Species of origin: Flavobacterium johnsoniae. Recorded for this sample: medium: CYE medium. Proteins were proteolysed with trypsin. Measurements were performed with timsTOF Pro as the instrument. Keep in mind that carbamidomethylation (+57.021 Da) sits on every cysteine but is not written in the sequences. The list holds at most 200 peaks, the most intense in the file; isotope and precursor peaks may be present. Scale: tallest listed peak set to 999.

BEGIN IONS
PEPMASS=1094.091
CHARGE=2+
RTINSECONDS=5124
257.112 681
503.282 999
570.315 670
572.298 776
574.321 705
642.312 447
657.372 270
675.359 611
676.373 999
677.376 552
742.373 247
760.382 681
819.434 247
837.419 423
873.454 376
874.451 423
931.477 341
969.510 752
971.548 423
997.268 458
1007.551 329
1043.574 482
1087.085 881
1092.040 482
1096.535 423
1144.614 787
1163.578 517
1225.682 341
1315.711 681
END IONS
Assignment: TDELLTSLGIGEALVTALNEK
Confidence in the match: 0.90
PTMs: none | Elemental formula: C95H163N23O35 | Calculated monoisotopic mass: 2186.1682 Da | Bond coverage: 7 of 20
Peak identities: y4 (503.282), b5 (572.298), y5 (574.321), y6 (675.359), b7-H2O (742.373), b7 (760.382), b8 (873.454), b10 (1043.574), y11 (1144.614)